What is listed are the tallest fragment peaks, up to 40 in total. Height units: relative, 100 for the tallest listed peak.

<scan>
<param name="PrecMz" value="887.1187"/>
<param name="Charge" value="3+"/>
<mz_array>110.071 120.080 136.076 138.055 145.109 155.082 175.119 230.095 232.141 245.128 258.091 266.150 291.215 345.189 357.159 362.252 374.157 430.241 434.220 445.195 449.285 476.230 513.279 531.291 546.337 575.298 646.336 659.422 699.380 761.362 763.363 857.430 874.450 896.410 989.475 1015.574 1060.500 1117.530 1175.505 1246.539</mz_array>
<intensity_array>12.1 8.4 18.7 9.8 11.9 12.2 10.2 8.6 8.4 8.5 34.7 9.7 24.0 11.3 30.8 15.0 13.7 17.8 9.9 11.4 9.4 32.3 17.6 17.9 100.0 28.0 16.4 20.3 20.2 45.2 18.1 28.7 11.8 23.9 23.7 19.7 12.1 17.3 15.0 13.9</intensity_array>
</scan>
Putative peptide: [iTRAQ4plex]-EAMVADLDAGPGMLEPC[Carbamidomethyl]VLPSAK[iTRAQ4plex]
Match probability: 0.99
PTMs: an iTRAQ 4-plex tag on the N-terminus, carbamidomethylation on C17 and an iTRAQ 4-plex tag on K23
Chemical formula: C109[13C]6H191N27[15N]2O36S3
Explained intensity: 61%
Protein: Predicted gene, 57848 (Tsc22d4, Q3U1U6)
Protein positions: 360-382
Neutral mass: 2658.334 Da
Peak labels:
mz,ion
546.34,y4
761.36,b6
258.09,internal-PC[Carbamidomethyl]
476.23,b3
357.16,internal-PC[Carbamidomethyl]V
575.30,b4
291.22,y1
989.48,b8
659.42,y5
1015.57,y8
1117.53,b10
646.34,b5
362.25,y2
155.08,internal-GP
145.11,cleaved tag
874.45,b7
345.19,b2
449.29,y3
230.10,internal-PC[Carbamidomethyl]-CO

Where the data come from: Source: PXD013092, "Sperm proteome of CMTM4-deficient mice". Derived from Mus musculus. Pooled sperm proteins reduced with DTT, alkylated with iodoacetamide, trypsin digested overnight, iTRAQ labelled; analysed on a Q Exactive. Conditions of this sample: material: sperm; itraq mix: Cmtm4 knockout and wild type. The digesting enzyme was trypsin. Acquisition was done on Q Exactive.